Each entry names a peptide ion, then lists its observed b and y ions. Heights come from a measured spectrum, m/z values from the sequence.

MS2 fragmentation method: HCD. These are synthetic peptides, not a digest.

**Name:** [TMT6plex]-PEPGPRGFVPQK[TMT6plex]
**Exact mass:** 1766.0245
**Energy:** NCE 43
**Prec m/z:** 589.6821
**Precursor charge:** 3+
idx	Product m/z	Int.	annotation
1	301.197	120	y3(2+)
2	376.276	549	y1
3	432.250	70	b6(2+)
4	456.266	759	b2
5	460.761	30	b7(2+)
6	504.334	230	y2
7	534.295	80	b8(2+)
8	553.318	40	b3
9	583.830	70	b9(2+)
10	601.387	999	y3
11	610.340	310	b4
12	656.390	509	y10(2+)
13	696.385	40	b11(2+)
14	700.456	80	y4
15	707.393	30	b5
$$$$

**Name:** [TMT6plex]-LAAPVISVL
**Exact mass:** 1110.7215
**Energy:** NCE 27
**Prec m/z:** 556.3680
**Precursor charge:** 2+
idx	Product m/z	Int.	annotation
1	132.102	30	y1
2	231.170	212	y2
3	318.202	61	y3
4	414.291	30	b2
5	431.286	15	y4
6	485.328	409	b3
7	582.381	15	b4
8	681.450	999	b5
9	794.534	348	b6
10	881.566	348	b7
11	980.634	15	b8
$$$$

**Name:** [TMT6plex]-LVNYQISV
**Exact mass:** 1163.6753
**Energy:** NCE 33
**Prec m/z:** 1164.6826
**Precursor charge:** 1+
idx	Product m/z	Int.	annotation
1	343.254	549	b1
2	442.323	480	b2
3	556.366	639	b3
4	719.429	450	b4
5	847.488	999	b5
6	960.572	350	b6
7	1047.604	120	b7
$$$$